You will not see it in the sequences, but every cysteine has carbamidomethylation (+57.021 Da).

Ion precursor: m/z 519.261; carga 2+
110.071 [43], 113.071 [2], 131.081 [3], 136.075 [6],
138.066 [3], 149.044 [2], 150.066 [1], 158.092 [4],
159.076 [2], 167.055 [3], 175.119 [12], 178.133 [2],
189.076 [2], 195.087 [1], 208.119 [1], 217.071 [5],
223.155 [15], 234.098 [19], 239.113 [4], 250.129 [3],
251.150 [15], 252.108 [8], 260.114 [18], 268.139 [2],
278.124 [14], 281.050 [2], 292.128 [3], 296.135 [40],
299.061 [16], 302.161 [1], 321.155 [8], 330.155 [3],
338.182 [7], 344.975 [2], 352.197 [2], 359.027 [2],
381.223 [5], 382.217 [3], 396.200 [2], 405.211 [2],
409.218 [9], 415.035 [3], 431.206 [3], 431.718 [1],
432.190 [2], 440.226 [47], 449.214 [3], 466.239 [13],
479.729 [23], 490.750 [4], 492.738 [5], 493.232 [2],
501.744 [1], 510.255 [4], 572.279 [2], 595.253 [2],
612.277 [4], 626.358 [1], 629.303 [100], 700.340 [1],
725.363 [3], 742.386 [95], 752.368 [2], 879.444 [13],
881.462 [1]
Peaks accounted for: 110.071 -> Imm-H, 131.081 -> a2, 136.075 -> Imm-Y, 158.092 -> y1-NH3, 159.076 -> b2, 175.119 -> y1, 223.155 -> int(HL-CO), 239.113 -> int(TH), 251.150 -> int(HL), 268.139 -> a3, 278.124 -> b3-H2O, 292.128 -> int(YQ), 296.135 -> b3, 321.155 -> y2-NH3, 338.182 -> y2, 352.197 -> int(THL), 381.223 -> a4, 405.211 -> int(LYQ), 409.218 -> b4, 431.718 -> y6-NH3²⁺, 440.226 -> y6²⁺, 449.214 -> y3-NH3, 466.239 -> y3, 490.750 -> y7²⁺, 510.255 -> parent-H2O²⁺, 572.279 -> b5, 612.277 -> y4-NH3, 629.303 -> y4, 700.340 -> b6, 725.363 -> y5-NH3, 742.386 -> y5, 879.444 -> y6
Proposed peptide: GTHLYQYR
Confidence: near certain
From protein: StAR-related lipid transfer protein 7, mitochondrial (STARD7, Q9NQZ5); Protein positions: 159-166; Taxon: Homo sapiens; Measured neutral mass: 1036.507 Da

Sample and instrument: organism=Homo sapiens. Ions fragmented via HCD.